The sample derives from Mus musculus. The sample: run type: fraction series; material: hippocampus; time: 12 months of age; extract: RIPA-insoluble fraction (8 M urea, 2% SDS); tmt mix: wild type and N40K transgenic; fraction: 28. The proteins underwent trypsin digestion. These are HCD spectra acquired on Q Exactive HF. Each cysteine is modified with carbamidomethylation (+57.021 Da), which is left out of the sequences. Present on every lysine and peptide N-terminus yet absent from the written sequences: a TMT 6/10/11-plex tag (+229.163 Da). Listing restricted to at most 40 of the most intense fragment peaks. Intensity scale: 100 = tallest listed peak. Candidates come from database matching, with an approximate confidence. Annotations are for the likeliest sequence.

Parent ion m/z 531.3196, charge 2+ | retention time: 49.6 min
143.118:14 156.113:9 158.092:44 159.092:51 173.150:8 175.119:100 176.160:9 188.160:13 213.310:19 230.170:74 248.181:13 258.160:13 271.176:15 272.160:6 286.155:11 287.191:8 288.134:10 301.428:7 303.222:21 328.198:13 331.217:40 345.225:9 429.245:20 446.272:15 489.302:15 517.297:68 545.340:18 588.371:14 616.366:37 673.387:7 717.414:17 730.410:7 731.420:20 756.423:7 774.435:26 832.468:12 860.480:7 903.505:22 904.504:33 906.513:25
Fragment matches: {"y1 +R": 175.12, "y3 +GL": 345.23, "y4 +T": 446.27, "y5 +V": 545.34, "y6 +W": 731.42, "b1 +T": 331.22, "b2 +W": 517.30, "b3 +V": 616.37, "b4 +T": 717.41, "b5 +G": 774.44, "y1-NH3": 158.09, "y2-NH3": 271.18, "y3-NH3": 328.20, "y4-NH3": 429.25, "b5-H2O": 756.42, "a1": 303.22, "a2": 489.30, "a3": 588.37, "internal WV-CO": 258.16, "internal TGL": 272.16, "internal WV": 286.16, "W immonium": 159.09, "whole tag": 230.17}
Likeliest peptide: TWVTGLR
Confidence: firm
PTMs: only the fixed ones | Elemental formula: C46[13C]4H81N12[15N]O12 | Monoisotopic mass: 1060.6232 Da | Precursor error: +1.3 ppm | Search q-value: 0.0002 | From protein: 1-phosphatidylinositol 4,5-bisphosphate phosphodiesterase eta-2 (Plch2, A2AP18) | Species: Mus musculus